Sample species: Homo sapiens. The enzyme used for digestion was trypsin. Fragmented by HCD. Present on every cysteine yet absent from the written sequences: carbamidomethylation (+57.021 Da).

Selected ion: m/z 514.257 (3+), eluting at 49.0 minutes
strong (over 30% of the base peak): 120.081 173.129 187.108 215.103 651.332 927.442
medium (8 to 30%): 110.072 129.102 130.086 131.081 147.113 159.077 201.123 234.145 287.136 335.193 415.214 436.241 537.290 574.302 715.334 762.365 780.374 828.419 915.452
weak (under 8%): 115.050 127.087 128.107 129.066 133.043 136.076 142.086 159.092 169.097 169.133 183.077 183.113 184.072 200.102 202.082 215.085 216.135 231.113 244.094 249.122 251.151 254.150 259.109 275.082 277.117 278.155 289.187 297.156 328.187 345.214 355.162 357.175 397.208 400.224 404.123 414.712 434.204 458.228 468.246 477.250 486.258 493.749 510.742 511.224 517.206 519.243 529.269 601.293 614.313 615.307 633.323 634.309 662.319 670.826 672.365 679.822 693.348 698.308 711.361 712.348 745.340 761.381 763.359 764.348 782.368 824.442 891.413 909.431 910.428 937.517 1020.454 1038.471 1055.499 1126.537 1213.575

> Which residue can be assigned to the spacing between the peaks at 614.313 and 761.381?
Measured gap 147.068 versus residue mass 147.068: a match to phenylalanine (F).

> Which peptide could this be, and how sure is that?
DVISAQFENTTTSK
Estimated probability: 99%

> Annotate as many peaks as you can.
[(120.081, "F immonium"), (129.102, "y1-H2O+"), (130.086, "y1-NH3+"), (131.081, "internal SA-CO"), (147.113, "y1+"), (159.077, "internal SA"), (173.129, "internal IS-CO"), (183.113, "internal IS-H2O"), (187.108, "a2+"), (200.102, "internal AQ"), (201.123, "internal IS"), (215.103, "b2+"), (216.135, "y2-H2O+"), (234.145, "y2+"), (244.094, "internal EN"), (249.122, "internal FE-CO"), (259.109, "internal FE-H2O"), (277.117, "internal FE"), (287.136, "internal SAQ"), (328.187, "b3+"), (335.193, "y3+"), (397.208, "b4-H2O+"), (434.204, "internal SAQF"), (436.241, "y4+"), (468.246, "b5-H2O+"), (486.258, "b5+"), (537.290, "y5+"), (614.313, "b6+"), (633.323, "y6-H2O+"), (634.309, "y6-NH3+"), (651.332, "y6+"), (761.381, "b7+"), (762.365, "y7-H2O+"), (780.374, "y7+"), (909.431, "y8-H2O+"), (927.442, "y8+"), (1038.471, "y9-NH3+"), (1055.499, "y9+"), (1126.537, "y10+"), (1213.575, "y11+")]